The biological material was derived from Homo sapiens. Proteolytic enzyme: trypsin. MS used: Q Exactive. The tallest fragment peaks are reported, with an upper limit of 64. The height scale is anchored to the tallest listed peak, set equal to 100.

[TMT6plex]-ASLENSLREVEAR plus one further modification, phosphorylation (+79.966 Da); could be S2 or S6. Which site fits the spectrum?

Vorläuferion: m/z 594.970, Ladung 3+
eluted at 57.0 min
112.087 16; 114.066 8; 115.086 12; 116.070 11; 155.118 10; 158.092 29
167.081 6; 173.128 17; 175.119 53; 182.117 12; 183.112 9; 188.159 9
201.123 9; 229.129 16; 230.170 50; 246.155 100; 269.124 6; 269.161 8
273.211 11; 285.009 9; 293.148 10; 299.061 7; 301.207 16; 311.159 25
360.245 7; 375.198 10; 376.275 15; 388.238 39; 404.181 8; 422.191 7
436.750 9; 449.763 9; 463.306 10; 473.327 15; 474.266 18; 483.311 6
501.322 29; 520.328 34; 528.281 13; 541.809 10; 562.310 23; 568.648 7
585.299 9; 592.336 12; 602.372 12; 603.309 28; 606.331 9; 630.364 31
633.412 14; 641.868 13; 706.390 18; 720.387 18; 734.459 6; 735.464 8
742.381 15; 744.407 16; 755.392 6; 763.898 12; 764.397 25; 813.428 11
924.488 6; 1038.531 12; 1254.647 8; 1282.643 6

Fits S6, not S2: b2 at 388.238, b3 at 501.322 and b4 at 630.364. The site is S6, and the peptide is written [TMT6plex]-ASLENS[Phospho]LREVEAR.

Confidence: 99%
Marked peaks: y1 = 175.119, y2 = 246.155, y3 = 375.198, y4 = 474.266, y5 = 603.309, y7²⁺ = 436.750, b1 = 301.207, b2 = 388.238, b3 = 501.322, b4 = 630.364, b5 = 744.407, y1-NH3 = 158.092, y2-NH3 = 229.129, y5-H2O = 585.299, y6-NH3 = 742.381, y9-H3PO4²⁺ = 528.281, b3-H2O = 483.311, b6-H3PO4 = 813.428, b8-H3PO4²⁺ = 541.809, b9-H3PO4²⁺ = 606.331, b11-H3PO4²⁺ = 720.387, a1 = 273.211, a2 = 360.245, a3 = 473.327, a4 = 602.372, precursor-H3PO4³⁺ = 562.310, internal SL-CO = 173.128, internal SL-H2O = 183.112, internal SL = 201.123, R-NH3 immonium = 112.087, whole tag = 230.170